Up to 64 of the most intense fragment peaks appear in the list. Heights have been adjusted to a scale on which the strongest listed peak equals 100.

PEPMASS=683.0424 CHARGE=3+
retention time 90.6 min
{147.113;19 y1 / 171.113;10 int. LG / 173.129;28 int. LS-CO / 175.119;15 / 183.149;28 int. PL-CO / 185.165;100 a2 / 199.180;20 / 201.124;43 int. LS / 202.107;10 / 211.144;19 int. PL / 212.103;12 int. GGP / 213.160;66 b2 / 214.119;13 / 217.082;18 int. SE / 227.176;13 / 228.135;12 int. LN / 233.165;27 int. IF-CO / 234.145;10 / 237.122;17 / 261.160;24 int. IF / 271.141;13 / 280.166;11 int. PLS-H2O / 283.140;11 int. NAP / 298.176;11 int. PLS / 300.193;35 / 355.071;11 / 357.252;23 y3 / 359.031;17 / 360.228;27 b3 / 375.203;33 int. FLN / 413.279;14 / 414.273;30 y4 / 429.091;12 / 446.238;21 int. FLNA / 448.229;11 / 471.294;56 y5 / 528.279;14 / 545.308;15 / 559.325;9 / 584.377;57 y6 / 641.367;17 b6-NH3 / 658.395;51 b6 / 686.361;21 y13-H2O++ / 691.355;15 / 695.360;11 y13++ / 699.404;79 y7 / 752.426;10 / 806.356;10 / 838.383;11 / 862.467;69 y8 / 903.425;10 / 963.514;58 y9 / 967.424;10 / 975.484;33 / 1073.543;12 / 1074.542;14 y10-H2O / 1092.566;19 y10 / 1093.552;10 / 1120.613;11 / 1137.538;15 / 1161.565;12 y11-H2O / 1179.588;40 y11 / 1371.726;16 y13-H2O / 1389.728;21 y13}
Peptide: VIFLNAPLSETYDLGGPLK (very strong, 99%)
Monoisotopic mass: 2046.1037 Da
Error: +0.8 ppm
Bond coverage: 13 of 18
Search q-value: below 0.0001
Source protein: Immunophilin (Esi_0355_0021, D7FZ58)
Position in protein: 218-236
Taxon: Ectocarpus siliculosus

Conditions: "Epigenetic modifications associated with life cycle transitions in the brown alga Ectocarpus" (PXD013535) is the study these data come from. The sample originates from Ectocarpus siliculosus. The sample: strain: Ec32; material: histones from isolated nuclei; extract: acid-extracted histones, SDS-PAGE gel band, protease digest. The enzyme used for digestion was trypsin. Spectra were recorded on Q Exactive HF-X using HCD fragmentation.